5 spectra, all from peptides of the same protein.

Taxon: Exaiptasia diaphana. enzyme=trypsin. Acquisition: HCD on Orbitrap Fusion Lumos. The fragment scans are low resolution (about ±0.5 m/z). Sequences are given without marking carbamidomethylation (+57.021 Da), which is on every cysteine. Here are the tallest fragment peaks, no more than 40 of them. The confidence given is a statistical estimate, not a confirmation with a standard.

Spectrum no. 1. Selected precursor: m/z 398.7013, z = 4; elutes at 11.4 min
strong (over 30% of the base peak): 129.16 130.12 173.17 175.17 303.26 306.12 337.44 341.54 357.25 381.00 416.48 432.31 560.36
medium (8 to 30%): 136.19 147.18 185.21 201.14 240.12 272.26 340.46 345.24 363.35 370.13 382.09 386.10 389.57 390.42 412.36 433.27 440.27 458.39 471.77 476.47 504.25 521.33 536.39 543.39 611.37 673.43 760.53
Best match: M(+15.99)REAQEASLQEKR
Probability correct: 0.99
Annotated peaks: 175.17 y(1); 303.26 y(2); 337.44 y(5)(2+); 381.00 y(6)(2+); 416.48 y(7)(2+); 432.31 y(3); 471.77 y(8)-H2O(2+); 504.25 b(4); 560.36 y(4); 673.43 y(5); 760.53 y(6)

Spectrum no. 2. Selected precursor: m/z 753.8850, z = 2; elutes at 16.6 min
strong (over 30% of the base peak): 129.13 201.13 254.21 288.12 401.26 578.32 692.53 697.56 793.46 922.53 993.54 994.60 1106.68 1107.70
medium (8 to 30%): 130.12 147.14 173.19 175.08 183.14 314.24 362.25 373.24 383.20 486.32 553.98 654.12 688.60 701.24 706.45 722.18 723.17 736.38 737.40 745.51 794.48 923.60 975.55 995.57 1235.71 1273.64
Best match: LSAELAESKTDNTK
Probability correct: 0.99
Annotated peaks: 129.13 y(1)-H2O; 147.14 y(1); 173.19 a(2); 183.14 b(2)-H2O; 201.13 b(2); 254.21 b(3)-H2O; 362.25 y(3); 373.24 a(4); 383.20 b(4)-H2O; 401.26 b(4); 486.32 a(5); 553.98 y(10)(2+); 578.32 y(5); 654.12 y(12)(2+); 697.56 y(13)(2+); 706.45 y(6); 793.46 y(7); 794.48 y(7) isotope; 922.53 y(8); 923.60 y(8) isotope; 975.55 y(9)-H2O; 993.54 y(9); 994.60 y(9) isotope; 1106.68 y(10); 1107.70 y(10) isotope; 1235.71 y(11)

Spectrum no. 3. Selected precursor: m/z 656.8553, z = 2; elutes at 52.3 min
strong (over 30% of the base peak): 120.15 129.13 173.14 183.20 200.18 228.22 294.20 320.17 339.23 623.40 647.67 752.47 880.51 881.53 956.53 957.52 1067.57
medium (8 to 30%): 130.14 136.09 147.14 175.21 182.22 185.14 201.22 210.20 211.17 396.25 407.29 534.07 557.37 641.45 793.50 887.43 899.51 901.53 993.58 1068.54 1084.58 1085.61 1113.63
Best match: KAPDFIFFTAR
Probability correct: 0.99
Annotated peaks: 120.15 F immonium; 175.21 y(1); 182.22 b(2)-H2O; 183.20 b(2)-NH3; 200.18 b(2); 228.22 y(2)-H2O; 557.37 y(9)(2+); 641.45 y(5); 647.67 parent-H2O(2+); 901.53 y(7); 1067.57 b(9); 1068.54 b(9) isotope; 1113.63 y(9)

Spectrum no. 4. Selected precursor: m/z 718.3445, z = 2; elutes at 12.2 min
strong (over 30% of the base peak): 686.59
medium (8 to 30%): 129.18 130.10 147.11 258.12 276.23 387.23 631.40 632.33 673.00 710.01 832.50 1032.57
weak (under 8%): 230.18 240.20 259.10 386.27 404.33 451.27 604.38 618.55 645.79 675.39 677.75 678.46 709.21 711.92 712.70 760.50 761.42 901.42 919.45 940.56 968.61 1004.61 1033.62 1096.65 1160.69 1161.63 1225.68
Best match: M(+15.99)REAQEASLQEK
Probability correct: 0.99
Annotated peaks: 129.18 y(1)-H2O; 147.11 y(1); 258.12 y(2)-H2O; 276.23 y(2) or a(2); 386.27 y(3)-H2O; 387.23 y(3)-NH3; 404.33 y(3); 632.33 b(5); 675.39 y(6); 761.42 b(6); 832.50 b(7); 901.42 b(8)-H2O; 919.45 b(8); 1004.61 a(9); 1032.57 b(9); 1033.62 b(9) isotope; 1160.69 b(10); 1161.63 b(10) isotope

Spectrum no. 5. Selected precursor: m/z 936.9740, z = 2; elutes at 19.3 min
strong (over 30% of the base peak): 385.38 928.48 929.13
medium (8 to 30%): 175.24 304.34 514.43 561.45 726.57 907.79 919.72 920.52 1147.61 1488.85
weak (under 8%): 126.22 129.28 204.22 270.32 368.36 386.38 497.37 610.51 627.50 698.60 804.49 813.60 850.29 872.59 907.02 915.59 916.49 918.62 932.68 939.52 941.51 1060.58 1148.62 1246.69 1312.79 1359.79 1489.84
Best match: RLDELVSKQNEQEER
Probability correct: 0.99
Annotated peaks: 129.28 a(1); 175.24 y(1); 270.32 b(2); 304.34 y(2); 368.36 b(3)-NH3; 385.38 b(3); 386.38 b(3) isotope; 497.37 b(4)-NH3; 514.43 b(4); 561.45 y(4); 610.51 b(5)-NH3; 627.50 b(5); 698.60 a(6); 726.57 b(6); 804.49 y(6); 813.60 b(7); 915.59 y(7)-NH3; 932.68 y(7); 1060.58 y(8); 1147.61 y(9); 1148.62 y(9) isotope; 1246.69 y(10); 1312.79 b(11); 1359.79 y(11); 1488.85 y(12); 1489.84 y(12) isotope

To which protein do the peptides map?
FERM domain-containing protein (A0A913X903).

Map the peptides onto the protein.
KAPDFIFFTAR (262-272), MREAQEASLQEK (325-336), MREAQEASLQEKR (325-337), RLDELVSKQNEQEER (377-391), LSAELAESKTDNTK (515-528).

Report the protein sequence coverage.
53 of 565 residues, which is 9%.